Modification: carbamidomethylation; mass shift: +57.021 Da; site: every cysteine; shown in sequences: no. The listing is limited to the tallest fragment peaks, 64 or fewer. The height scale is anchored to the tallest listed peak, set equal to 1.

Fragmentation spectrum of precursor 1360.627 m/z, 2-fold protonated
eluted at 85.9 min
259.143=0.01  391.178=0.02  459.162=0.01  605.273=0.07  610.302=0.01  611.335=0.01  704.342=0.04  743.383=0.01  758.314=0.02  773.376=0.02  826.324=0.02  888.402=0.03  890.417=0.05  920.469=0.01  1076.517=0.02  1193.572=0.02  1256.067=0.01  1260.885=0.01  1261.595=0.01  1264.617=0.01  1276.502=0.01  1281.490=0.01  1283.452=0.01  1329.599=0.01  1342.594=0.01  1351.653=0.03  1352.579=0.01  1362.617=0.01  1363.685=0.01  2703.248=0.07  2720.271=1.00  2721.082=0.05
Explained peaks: {"y3": 391.178, "y5": 605.273, "y6": 704.342, "y7": 890.417, "y9": 1076.517, "y11": 1261.595, "b6": 773.376, "b7": 888.402}
Rank 1: VIAYYYDTNGDAIANSVWVDVEDK, 0.90
Calculated monoisotopic mass: 2719.2653 Da
Intensity explained: 15%
Bonds covered: 8 of 23
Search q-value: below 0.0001
Order taken from the database: V1-Y6, T8-I13, A14-N15, S16-V17, D20-V21, E22-K24

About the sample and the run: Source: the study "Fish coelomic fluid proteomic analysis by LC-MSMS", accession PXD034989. Protein cleavage by trypsin. Acquisition instrument: timsTOF Pro.